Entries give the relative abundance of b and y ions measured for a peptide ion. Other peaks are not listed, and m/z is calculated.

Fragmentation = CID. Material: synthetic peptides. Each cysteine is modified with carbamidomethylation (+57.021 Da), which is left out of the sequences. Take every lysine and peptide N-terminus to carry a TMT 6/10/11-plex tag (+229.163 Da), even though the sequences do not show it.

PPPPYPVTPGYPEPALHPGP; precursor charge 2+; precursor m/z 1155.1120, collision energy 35
407.204 2 y_4
618.381 1 b_4
688.378 11 y_7
781.445 20 b_5
878.497 1 b_6
914.473 10 y_9
943.478 5 y_18^2
977.566 17 b_7
992.004 7 y_19^2
1020.543 100 b_17^2
1069.070 3 b_18^2
1077.536 5 y_10
1078.613 48 b_8
1097.580 24 b_19^2
1134.558 2 y_11
1231.611 14 y_12
1232.688 11 b_10
1332.658 3 y_13
1395.751 43 b_11
1528.779 12 y_15
1621.846 25 b_13
1788.896 3 y_17
1789.936 7 b_15
1885.948 6 y_18
1903.020 18 b_16
1983.001 11 y_19

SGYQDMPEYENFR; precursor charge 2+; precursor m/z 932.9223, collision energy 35
317.202 1 b_1
322.187 1 y_2
374.224 2 b_2
436.230 5 y_3
537.287 5 b_3
565.273 2 y_4
664.782 1 y_10^2
665.346 8 b_4
728.336 23 y_5
780.373 100 b_5
857.379 3 y_6
911.413 35 b_6
954.432 23 y_7
1085.472 93 y_8
1137.508 16 b_8
1200.499 10 y_9
1300.572 4 b_9
1328.558 4 y_10
1429.614 9 b_10
1491.621 3 y_11
1543.657 4 b_11
1548.642 5 y_12
1690.726 4 b_12

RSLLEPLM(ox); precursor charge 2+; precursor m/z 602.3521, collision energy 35
279.137 9 y_2
350.239 6 b_4^2
376.190 48 y_3
386.271 4 b_1
414.761 68 b_5^2
463.287 38 b_6^2
473.303 2 b_2
505.233 5 y_4
519.829 99 b_7^2
586.387 8 b_3
699.471 18 b_4
731.401 2 y_6
828.514 100 b_5
925.567 2 b_6
1038.651 25 b_7